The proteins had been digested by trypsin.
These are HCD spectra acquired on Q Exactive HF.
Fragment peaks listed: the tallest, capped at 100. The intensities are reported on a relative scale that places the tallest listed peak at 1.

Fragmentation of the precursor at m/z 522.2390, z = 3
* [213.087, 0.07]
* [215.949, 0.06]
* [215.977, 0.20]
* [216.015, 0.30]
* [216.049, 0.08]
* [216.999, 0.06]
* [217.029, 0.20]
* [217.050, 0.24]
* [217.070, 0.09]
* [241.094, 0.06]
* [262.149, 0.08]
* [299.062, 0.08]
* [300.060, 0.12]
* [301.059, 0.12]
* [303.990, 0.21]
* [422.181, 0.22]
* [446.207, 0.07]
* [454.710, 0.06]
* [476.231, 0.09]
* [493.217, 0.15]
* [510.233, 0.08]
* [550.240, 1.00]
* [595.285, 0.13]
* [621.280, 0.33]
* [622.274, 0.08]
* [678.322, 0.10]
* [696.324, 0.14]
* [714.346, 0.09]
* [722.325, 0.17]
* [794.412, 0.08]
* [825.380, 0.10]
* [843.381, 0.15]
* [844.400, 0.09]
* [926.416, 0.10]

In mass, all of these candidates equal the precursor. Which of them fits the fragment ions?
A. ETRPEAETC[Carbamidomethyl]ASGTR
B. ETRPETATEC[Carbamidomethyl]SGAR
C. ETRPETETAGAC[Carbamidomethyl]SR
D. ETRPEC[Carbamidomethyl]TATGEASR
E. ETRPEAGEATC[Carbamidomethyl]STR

C, i.e. ETRPETETAGAC[Carbamidomethyl]SR. Matched b and y ions: 0 for A, 2 for B, 8 for C, 1 for D and 0 for E.

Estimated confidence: 0.99
Peak identities: {"262.149": "y2", "422.181": "y3", "493.217": "y4", "550.240": "y5", "621.280": "y6", "722.325": "y7", "714.346": "b6", "843.381": "b7", "213.087": "b2-H2O", "595.285": "b5-H2O", "696.324": "b6-H2O", "825.380": "b7-H2O", "926.416": "b8-H2O"}